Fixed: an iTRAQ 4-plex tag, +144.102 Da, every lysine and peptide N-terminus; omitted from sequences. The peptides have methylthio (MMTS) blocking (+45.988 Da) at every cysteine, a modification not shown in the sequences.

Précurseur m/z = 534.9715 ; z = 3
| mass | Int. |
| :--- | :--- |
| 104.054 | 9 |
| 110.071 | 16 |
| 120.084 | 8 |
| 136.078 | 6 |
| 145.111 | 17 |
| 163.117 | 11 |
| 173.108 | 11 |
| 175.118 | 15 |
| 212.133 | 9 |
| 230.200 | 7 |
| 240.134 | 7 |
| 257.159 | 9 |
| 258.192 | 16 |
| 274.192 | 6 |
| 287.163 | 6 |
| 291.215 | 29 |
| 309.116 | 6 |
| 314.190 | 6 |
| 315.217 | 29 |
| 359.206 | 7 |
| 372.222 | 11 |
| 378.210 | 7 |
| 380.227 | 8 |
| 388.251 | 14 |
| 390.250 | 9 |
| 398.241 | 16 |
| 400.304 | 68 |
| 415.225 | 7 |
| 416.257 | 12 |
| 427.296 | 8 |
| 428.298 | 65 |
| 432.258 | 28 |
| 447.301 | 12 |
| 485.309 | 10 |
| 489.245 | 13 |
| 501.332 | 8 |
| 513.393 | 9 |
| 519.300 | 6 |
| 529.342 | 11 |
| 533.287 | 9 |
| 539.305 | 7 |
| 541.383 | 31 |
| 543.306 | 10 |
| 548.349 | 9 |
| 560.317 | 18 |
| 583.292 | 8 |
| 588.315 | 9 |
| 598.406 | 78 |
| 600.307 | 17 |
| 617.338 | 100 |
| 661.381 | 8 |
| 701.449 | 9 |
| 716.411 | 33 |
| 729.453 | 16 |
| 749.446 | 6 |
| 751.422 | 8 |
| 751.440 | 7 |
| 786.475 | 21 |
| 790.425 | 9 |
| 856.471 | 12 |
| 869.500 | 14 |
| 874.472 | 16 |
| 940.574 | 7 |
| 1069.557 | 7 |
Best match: IGILGMGTVGQGTVR
Chance of being right: 99%
Chemical formula: C66[13C]3H123N20[15N]O20S; Precursor mass error: -7.4 ppm; Intensity explained: 64%; Backbone bonds with an ion: 13 of 14; Protein: Homoserine dehydrogenase (DN052_05875, A0A2W1KJ88); Location: 10-24; Species: Acidithiobacillus ferrooxidans; Measured neutral mass: 1601.893 Da; Order not fixed by the main ion series: G12-T13
Ion assignments: 175.12 y(1) | 274.19 y(2) | 432.26 y(4) | 560.32 y(5) | 617.34 y(6) | 716.41 y(7) | 874.47 y(9) | 588.32 y(12)^2 | 258.19 b(1) | 315.22 b(2) | 428.30 b(3) | 541.38 b(4) | 598.41 b(5) | 729.45 b(6) | 786.48 b(7) | 257.16 y(2)-17 | 415.23 y(4)-17 | 600.31 y(6)-17 | 856.47 y(9)-18 | 869.50 b(8)-18 | 230.20 a(1) | 400.30 a(3) | 513.39 a(4) | 701.45 a(6) | 104.05 M immonium | 145.11 tag ion

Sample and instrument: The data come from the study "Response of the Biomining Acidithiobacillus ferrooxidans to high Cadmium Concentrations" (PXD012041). The specimen is from Acidithiobacillus ferrooxidans ATCC 53993. The sample: strain: ATCC 53993; material: cells; itraq mix: control (114), adapted to 100 mM CdSO4 (115), 60 min shock in 75 mM CdSO4 (116). The proteins had been digested by trypsin. MS instrument: TripleTOF 5600.